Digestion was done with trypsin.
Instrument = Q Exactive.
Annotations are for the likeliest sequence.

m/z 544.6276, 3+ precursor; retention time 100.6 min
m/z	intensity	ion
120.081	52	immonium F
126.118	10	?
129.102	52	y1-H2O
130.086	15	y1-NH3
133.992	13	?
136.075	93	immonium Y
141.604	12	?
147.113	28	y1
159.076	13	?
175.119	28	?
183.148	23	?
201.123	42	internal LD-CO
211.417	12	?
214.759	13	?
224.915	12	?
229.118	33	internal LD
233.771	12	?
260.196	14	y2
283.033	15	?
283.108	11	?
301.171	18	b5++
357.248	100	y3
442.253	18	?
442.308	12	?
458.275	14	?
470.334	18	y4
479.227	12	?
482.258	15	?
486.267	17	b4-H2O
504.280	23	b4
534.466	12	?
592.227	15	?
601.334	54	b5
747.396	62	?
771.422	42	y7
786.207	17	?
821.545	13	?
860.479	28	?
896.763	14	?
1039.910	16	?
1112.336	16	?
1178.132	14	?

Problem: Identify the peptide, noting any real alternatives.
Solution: FKLDPPYGDELPLK
Confidence: 99%